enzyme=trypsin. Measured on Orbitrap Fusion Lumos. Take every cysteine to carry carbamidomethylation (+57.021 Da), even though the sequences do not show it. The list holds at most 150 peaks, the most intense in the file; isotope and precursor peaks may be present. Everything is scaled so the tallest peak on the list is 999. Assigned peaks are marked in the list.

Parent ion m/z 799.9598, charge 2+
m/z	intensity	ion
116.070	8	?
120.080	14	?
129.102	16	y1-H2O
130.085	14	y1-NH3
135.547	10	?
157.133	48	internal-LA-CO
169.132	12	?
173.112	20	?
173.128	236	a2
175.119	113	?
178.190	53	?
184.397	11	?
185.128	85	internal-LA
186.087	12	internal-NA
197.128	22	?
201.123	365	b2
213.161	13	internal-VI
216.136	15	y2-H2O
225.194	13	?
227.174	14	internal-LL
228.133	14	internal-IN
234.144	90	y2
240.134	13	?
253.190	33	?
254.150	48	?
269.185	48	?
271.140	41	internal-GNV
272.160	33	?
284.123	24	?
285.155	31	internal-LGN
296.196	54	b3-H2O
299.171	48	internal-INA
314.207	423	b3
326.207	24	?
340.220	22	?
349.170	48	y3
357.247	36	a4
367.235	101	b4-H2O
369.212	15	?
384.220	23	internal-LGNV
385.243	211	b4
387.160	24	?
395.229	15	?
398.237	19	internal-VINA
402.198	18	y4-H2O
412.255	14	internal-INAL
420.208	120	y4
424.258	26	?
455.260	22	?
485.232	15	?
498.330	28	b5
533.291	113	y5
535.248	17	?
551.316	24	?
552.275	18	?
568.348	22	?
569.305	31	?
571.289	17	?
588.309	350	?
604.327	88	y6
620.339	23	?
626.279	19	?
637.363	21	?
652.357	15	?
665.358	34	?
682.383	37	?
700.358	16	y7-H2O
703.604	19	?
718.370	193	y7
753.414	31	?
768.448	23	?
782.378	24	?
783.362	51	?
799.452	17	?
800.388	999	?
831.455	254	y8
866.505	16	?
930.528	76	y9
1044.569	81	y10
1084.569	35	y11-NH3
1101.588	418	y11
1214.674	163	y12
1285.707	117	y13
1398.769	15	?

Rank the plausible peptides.
SLLALGNVINALADSK
Reliability: very strong, 99%
Not ruled out: none

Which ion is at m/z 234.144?
The ion y2 gives the peak at m/z 234.144; it corresponds to the last 2 residues (SK), charge 1+.

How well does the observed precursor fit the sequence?
The computed m/z is 799.9592; the error is therefore +0.7 ppm.

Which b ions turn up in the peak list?
b2, b3, b4 and b5.

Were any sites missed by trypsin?
Missed cleavages: none.